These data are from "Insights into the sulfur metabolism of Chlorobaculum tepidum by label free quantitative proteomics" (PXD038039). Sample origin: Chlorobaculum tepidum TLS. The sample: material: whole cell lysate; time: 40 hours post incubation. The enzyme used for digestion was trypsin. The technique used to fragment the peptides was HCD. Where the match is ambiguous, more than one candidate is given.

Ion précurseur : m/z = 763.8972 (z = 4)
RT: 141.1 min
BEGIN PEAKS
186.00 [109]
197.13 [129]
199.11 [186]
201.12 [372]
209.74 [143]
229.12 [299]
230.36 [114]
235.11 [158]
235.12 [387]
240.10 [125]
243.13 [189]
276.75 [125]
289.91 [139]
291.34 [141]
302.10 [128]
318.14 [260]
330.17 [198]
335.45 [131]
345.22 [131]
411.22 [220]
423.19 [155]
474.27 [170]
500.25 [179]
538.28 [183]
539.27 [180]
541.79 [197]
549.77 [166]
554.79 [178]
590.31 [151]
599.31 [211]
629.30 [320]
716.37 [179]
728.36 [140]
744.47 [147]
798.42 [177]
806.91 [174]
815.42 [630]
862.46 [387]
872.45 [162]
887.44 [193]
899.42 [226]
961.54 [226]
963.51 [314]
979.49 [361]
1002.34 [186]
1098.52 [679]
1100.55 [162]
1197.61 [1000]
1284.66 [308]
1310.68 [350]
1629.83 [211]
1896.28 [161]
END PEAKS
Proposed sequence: VEQLYHEQAVLIPTFSPHTVSTTEGIR (0.99)
Mods: none
Molecular formula: C137H214N36O43
Monoisotopic mass: 3051.5665 Da
Precursor mass error: -2.2 ppm
Backbone bonds with an ion: 11 of 26
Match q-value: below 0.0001
Organism: Chlorobaculum tepidum
Precursor neutral mass: 3051.560 Da
Residues whose order the peaks leave open: V1-E2, Q3-E7, Q8-A9, V10-L11, P13-T14, S16-H18, V20-T23, G25-R27
Peak identities: int PT = 199.11, a2 = 201.12, b2 = 229.12, int FS = 235.11, int PH = 235.12, y3 = 345.22, y4 = 474.27, y10-H2O(2+) = 541.79, b9(2+) = 549.77, y11-H2O(2+) = 590.31, y13(2+) = 716.37, y15-NH3(2+) = 806.91, y15(2+) = 815.42, y8 = 862.46, b7 = 899.42, y9 = 963.51, b9 = 1098.52, y12 = 1284.66, b11 = 1310.68, y15 = 1629.83